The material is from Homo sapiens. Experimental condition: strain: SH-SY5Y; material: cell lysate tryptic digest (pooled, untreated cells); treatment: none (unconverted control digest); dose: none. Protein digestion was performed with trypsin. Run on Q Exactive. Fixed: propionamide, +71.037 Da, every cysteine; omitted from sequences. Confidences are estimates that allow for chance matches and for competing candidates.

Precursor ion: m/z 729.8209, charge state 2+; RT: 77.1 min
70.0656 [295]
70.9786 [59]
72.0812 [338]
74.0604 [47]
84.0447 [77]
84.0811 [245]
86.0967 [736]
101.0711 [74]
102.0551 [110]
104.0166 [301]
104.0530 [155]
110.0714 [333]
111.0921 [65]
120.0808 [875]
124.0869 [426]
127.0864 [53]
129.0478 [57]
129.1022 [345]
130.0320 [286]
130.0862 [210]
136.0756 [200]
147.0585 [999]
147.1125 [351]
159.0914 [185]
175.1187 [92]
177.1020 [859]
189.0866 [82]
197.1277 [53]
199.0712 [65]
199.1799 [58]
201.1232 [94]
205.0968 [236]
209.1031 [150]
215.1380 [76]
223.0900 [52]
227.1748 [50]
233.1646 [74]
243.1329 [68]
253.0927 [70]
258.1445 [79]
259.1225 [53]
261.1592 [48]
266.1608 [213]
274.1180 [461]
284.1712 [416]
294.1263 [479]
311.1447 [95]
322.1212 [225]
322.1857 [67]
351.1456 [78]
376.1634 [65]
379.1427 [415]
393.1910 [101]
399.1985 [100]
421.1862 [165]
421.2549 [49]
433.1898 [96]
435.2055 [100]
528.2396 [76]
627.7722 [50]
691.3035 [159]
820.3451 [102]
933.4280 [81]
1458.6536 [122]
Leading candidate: GFCFLEYEDHK
Match confidence: very high, 99%
Theoretical neutral mass: 1457.6286 Da; Error: -0.9 ppm; Explained intensity: 58%; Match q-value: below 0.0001; Observed mass: 1457.627 Da; Order not fixed by the main ion series: G1-F2
Annotation: 84.0447 imm. E-H2O, 84.0811 imm. K-NH3, 86.0967 imm. L/I, 102.0551 imm. E, 110.0714 imm. H, 120.0808 imm. F, 129.1022 y1-H2O, 130.0862 y1-NH3, 136.0756 imm. Y, 147.1125 y1, 177.1020 a2, 205.0968 b2, 215.1380 internal LE-CO, 233.1646 internal FL-CO, 243.1329 internal LE, 253.0927 internal DH, 261.1592 internal FL, 266.1608 y2-H2O, 284.1712 y2, 294.1263 internal FC-CO, 322.1212 internal FC, 351.1456 a3, 379.1427 b3, 399.1985 y3, 435.2055 internal CFL, 528.2396 y4, 627.7722 y9^2, 691.3035 y5, 820.3451 y6, 933.4280 y7